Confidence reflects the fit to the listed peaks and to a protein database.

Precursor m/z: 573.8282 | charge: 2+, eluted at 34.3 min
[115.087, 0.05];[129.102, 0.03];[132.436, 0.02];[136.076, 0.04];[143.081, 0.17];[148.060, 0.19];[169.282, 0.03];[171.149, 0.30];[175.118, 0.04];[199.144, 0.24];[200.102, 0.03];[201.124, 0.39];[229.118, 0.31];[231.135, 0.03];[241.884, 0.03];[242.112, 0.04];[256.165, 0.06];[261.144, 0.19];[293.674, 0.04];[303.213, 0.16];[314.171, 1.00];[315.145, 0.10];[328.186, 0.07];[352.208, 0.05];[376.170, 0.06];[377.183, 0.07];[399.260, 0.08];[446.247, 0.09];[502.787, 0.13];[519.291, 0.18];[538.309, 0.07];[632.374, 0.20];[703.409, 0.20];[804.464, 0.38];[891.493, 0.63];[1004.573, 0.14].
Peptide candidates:
  AALSTALSEKR	0.99
Calculated mass: 1145.6404 Da
Error: +1.2 ppm
Observed mass: 1145.642 Da
Residues the ladder does not order: S8-E9
Assignments: a2 115.09, b2 143.08, y1 175.12, int. LS 201.12, b3 256.17, y2 303.21, y6^2 352.21, y8^2 446.25, y9^2 502.79, y4 519.29, y10^2 538.31, y5 632.37, y6 703.41, y7 804.46, y8 891.49, y9 1004.57

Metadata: Origin (species): Homo sapiens. Ions fragmented via HCD.